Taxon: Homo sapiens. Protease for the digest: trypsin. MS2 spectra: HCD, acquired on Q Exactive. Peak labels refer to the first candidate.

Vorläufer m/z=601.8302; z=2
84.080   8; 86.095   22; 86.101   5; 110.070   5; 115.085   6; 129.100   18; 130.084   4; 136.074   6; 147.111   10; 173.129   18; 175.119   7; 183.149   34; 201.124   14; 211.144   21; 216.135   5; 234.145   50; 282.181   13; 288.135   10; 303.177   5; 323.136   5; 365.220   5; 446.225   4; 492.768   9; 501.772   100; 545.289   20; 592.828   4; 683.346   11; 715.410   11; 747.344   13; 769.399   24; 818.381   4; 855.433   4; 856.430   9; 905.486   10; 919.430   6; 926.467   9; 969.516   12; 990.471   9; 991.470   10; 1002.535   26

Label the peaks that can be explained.
501.772: y(8)^2, 234.145: y(2), 1002.535: y(8), 769.399: int(PW[+3.9949]IRPD), 86.095: imm(L/I), 545.289: y(9)^2, 173.129: a(2), 201.124: b(2), 969.516: b(8), 715.410: y(6), 905.486: y(7), 147.111: y(1), 288.135: int(PW[+3.9949]), 492.768: y(8)-H2O^2, 84.080: imm(K-NH3), 216.135: y(2)-H2O, 446.225: y(4), 130.084: y(1)-NH3, 592.828: precursor-H2O^2

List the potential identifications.
LSPW[+3.9949]IRPDSK
Reliability: strong
Other contenders: none

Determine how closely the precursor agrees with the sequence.
The calculated m/z is 601.8300, so the error is +0.3 ppm.

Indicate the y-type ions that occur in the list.
y1, y2, y4, y6, y7, y8 and y9.

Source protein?
Protein arginine N-methyltransferase 5 (PRMT5, O14744), residues 86 to 95.